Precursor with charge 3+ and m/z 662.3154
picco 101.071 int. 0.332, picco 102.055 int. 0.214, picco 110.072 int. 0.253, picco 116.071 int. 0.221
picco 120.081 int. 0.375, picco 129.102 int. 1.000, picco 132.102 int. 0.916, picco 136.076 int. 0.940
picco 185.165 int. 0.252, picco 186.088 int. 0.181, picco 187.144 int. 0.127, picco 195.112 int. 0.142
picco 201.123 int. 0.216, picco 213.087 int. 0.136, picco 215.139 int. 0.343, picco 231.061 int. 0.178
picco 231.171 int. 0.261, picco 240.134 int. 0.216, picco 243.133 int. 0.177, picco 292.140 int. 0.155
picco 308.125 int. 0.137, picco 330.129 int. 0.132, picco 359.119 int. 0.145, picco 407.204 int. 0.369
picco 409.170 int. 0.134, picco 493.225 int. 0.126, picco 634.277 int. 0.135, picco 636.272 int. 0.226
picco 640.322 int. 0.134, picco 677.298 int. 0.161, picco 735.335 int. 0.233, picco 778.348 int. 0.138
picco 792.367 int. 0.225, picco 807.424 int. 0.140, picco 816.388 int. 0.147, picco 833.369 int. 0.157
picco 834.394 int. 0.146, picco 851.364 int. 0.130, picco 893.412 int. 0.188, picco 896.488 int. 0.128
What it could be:
- SGYTLDDVIQTGVDNPGHP, probability 0.99
Formula: C85H129N23O32
Precursor error: +3.5 ppm
Share of listed intensity explained: 38%
Bonds covered: 9 of 18
From protein: creatine kinase (C7ASM1)
Measured neutral mass: 1983.924 Da
Residues whose order the peaks leave open: S1-Y3, L5-V8, I9-Q10, D14-N15, P16-H18
Annotated peaks:
* 136.076 = imm Y
* 407.204 = y4
* 101.071 = imm Q
* 110.072 = imm H
* 735.335 = y7
* 636.272 = y6
* 792.367 = y8
* 116.071 = y1
* 893.412 = y9
* 833.369 = b8-H2O
* 292.140 = y3-H2O
* 308.125 = b3
* 409.170 = b4
* 330.129 = internal-DDV
* 851.364 = b8

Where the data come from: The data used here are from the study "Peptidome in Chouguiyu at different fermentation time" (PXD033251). The sample was prepared from Siniperca chuatsi. The sample: material: fermented fish (Chouguiyu); treatment: spontaneous fermentation; time: 8 days fermentation; extract: peptide extract (0.01 M HCl, ethanol deproteinised). Digestion: none; peptides measured without protease treatment. Acquisition: HCD on Q Exactive HF.